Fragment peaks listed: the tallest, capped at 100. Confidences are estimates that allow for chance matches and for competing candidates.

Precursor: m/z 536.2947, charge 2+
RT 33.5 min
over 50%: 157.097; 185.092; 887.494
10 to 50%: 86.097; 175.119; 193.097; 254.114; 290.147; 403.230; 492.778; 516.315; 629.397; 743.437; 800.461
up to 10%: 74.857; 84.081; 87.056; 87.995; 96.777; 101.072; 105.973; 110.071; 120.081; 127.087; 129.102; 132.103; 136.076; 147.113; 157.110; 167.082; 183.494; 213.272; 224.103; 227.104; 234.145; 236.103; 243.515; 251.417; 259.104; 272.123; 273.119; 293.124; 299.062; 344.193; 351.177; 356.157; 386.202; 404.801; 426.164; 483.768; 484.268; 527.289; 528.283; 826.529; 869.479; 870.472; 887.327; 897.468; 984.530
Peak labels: 175.119: y1 +R | 290.147: y2 +D | 403.230: y3 +L | 516.315: y4 +L | 629.397: y5 +L | 743.437: y6 +N | 800.461: y7 +G | 887.494: y8 +S | 492.778: y9++ +P | 185.092: b2 +SP | 272.123: b3 +S | 897.468: b9 | 157.110: y1-H2O | 273.119: y2-NH3 | 386.202: y3-NH3 | 869.479: y8-H2O | 870.472: y8-NH3 | 483.768: y9-H2O++ | 484.268: y9-NH3++ | 167.082: b2-H2O | 254.114: b3-H2O | 426.164: b5-NH3 | 157.097: a2 | 527.289: precursor-H2O++ | 259.104: SGN internal | 356.157: PSGN internal | 86.097: imm. L/I | 87.056: imm. N
Call: SPSGNLLLDR 99%
Formula: C45H78N14O16 | Explained intensity: 80% | Bond coverage: 9 of 9 | Precursor neutral mass: 1070.575 Da

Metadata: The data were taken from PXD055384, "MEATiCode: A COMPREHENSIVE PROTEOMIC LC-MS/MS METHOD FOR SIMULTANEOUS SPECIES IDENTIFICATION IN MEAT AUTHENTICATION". The sample: extract: ammonium bicarbonate protein extract, tryptic digest. The digestion used trypsin. MS instrument: Q Exactive | fragmentation: HCD.